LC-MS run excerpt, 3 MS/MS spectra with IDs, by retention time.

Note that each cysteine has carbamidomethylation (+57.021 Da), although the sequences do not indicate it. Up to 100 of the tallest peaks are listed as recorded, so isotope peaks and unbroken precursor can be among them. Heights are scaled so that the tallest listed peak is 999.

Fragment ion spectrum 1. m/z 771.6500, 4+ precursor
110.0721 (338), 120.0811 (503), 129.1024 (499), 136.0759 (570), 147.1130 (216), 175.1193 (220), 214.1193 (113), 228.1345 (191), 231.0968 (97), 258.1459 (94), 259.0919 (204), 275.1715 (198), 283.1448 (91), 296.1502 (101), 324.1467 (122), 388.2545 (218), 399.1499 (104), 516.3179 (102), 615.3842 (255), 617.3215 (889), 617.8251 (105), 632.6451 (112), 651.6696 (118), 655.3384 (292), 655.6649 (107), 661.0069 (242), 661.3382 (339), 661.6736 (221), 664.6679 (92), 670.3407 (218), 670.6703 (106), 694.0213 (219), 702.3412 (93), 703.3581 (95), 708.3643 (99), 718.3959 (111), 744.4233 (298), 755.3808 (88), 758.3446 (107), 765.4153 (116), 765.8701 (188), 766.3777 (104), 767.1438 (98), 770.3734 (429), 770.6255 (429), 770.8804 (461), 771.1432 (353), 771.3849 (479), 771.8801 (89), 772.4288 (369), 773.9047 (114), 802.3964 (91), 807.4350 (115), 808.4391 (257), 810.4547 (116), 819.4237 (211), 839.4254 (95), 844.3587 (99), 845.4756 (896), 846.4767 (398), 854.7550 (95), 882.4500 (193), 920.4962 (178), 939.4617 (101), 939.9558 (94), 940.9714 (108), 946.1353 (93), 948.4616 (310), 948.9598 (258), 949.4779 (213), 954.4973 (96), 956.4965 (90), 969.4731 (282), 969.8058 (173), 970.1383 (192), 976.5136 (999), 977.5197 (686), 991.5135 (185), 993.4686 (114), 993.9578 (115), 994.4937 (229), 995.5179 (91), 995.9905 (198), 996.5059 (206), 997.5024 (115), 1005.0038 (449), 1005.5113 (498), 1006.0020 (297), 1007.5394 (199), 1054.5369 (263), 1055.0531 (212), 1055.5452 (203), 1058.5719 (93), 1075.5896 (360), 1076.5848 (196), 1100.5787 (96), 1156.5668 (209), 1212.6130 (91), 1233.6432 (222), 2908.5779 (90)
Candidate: EEIKDDNPHLKNLYEGLVMTEVQIQK 99%
Molecular formula: C135H219N35O45S; Share of listed intensity explained: 45%; Precursor neutral mass: 3082.571 Da
Fragment ions:
110.0721	Imm-H
129.1024	y1-H2O
136.0759	Imm-Y
147.1130	y1
228.1345	int. NL
231.0968	a2
258.1459	y2-NH3
259.0919	b2
275.1715	y2
388.2545	y3
516.3179	y4
615.3842	y5
632.6451	b16+++
670.3407	b17+++
670.6703	b17+++ M+1
703.3581	b18+++
708.3643	b12-H2O++
744.4233	y6
767.1438	parent-H2O++++
773.9047	b13++
844.3587	b7
845.4756	y7
846.4767	y7 M+1
939.4617	b16-H2O++
939.9558	b16-H2O++ M+1
948.4616	b16++
948.9598	b16++ M+1
976.5136	y8
977.5197	y8 M+1
995.9905	b17-H2O++
996.5059	b17-NH3++
1005.0038	b17++
1005.5113	b17++ M+1
1054.5369	b18++
1058.5719	y9-NH3
1075.5896	y9
1076.5848	y9 M+1

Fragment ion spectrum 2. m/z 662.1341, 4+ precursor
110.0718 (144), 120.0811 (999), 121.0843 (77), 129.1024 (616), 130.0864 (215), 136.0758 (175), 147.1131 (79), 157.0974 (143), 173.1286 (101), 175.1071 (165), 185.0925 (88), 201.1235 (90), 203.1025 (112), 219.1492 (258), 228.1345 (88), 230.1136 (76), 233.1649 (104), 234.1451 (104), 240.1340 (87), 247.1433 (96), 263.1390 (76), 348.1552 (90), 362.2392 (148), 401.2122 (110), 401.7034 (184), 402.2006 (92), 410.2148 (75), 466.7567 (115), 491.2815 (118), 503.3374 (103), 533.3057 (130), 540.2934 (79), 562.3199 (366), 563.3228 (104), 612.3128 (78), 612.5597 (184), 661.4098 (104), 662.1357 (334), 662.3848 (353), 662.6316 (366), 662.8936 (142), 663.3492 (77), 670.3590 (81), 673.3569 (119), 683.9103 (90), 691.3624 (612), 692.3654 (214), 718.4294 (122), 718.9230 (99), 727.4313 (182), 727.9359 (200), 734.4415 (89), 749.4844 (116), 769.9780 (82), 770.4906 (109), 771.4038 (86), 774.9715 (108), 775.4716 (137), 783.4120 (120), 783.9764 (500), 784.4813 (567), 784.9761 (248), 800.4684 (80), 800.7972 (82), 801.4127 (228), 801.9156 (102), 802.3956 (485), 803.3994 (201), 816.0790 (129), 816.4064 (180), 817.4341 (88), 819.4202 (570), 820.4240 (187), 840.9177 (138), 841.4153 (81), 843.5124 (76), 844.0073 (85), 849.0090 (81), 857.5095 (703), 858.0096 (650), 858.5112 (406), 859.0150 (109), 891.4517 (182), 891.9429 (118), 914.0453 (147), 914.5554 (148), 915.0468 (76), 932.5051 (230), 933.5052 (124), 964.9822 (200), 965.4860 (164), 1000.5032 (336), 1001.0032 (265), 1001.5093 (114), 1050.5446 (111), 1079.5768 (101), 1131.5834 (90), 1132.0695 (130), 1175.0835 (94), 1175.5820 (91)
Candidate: FVKKFVKTQLFSLFIQEAEKSK 99%
Molecular formula: C127H201N29O32; Share of listed intensity explained: 68%; Precursor neutral mass: 2644.507 Da
Fragment ions:
120.0811	Imm-F
121.0843	Imm-F M+1
129.1024	y1-H2O
130.0864	y1-NH3
147.1131	y1
173.1286	int. SL-CO
201.1235	int. SL
219.1492	a2
230.1136	int. TQ
234.1451	y2
247.1433	b2
362.2392	y3
401.2122	y7-H2O++
401.7034	y7-NH3++
410.2148	y7++
466.7567	y8++
491.2815	y4
503.3374	b4
540.2934	y9++
562.3199	y5
563.3228	y5 M+1
662.1357	parent++++
662.3848	parent++++ M+1
662.6316	parent++++ M+2
673.3569	y6-H2O
683.9103	b11++
691.3624	y6
692.3654	y6 M+1
718.4294	b12-H2O++
727.4313	b12++
727.9359	b12++ M+1
774.9715	b13-H2O++
775.4716	b13-NH3++
783.9764	b13++
784.4813	b13++ M+1
784.9761	b13++ M+2
800.4684	y20+++
800.7972	y20+++ M+1
801.4127	y7-H2O
802.3956	y7-NH3
803.3994	y7-NH3 M+1
819.4202	y7
820.4240	y7 M+1
857.5095	b14++
858.0096	b14++ M+1
858.5112	b14++ M+2
859.0150	b14++ M+3
914.0453	b15++
932.5051	y8
933.5052	y8 M+1
1079.5768	y9

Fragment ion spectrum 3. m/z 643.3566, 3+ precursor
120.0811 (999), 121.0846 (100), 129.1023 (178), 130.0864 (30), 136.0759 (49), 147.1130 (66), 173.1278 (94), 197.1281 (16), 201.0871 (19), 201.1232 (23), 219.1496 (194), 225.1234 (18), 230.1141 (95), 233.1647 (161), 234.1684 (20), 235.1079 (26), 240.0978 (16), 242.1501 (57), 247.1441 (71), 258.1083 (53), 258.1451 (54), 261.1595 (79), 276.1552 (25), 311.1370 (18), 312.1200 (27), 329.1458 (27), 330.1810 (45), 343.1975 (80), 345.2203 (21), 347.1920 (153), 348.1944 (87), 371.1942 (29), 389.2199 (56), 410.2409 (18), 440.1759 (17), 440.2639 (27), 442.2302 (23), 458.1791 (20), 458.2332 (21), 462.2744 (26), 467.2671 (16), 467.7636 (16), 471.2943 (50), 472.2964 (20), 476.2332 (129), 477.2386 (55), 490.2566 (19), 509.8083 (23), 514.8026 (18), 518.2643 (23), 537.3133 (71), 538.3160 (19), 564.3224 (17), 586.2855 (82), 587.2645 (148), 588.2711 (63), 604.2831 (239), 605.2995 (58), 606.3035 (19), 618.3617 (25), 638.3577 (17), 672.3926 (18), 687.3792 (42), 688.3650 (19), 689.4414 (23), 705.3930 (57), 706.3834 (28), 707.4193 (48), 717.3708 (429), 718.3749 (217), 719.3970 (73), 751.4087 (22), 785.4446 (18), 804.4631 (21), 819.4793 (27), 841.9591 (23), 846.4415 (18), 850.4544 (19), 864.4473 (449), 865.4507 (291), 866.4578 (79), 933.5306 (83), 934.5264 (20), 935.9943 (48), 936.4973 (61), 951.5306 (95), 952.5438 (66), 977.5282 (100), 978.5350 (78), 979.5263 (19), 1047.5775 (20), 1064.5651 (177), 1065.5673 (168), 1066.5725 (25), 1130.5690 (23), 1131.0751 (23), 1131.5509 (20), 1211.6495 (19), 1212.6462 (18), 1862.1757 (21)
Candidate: FVKTQLFSLFIQEAEK 98%
Molecular formula: C92H142N20O25; Share of listed intensity explained: 79%; Precursor neutral mass: 1927.048 Da
Fragment ions:
120.0811	Imm-F
121.0846	Imm-F M+1
129.1023	y1-H2O
130.0864	y1-NH3
147.1130	y1
173.1278	int. SL-CO
201.0871	int. EA
201.1232	int. SL
219.1496	a2
230.1141	int. TQ
233.1647	int. LF-CO
234.1684	int. LF-CO M+1
235.1079	int. FS
240.0978	int. QE-H2O
242.1501	int. QL
247.1441	b2
258.1083	int. QE
258.1451	y2-H2O
261.1595	int. LF
276.1552	y2
311.1370	int. QEA-H2O
329.1458	int. QEA
330.1810	int. LFS-H2O
343.1975	int. TQL
347.1920	y3
348.1944	int. LFS
371.1942	int. IQE
389.2199	int. QLF
442.2302	int. IQEA
467.2671	b8-H2O++
471.2943	int. KTQL
472.2964	int. KTQL M+1
476.2332	y4
477.2386	y4 M+1
518.2643	int. FIQE
586.2855	y5-H2O
587.2645	y5-NH3
588.2711	y5-NH3 M+1
717.3708	y6
718.3749	y6 M+1
846.4415	y7-H2O
864.4473	y7
865.4507	y7 M+1
866.4578	y7 M+2
933.5306	b8-H2O
934.5264	b8-H2O M+1
951.5306	b8
977.5282	y8
978.5350	y8 M+1
1047.5775	b9-NH3
1064.5651	y9
1065.5673	y9 M+1
1066.5725	y9 M+2

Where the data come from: Sampled organism(s): Homo sapiens. The digest was prepared with trypsin. Note that fragmentation was by HCD.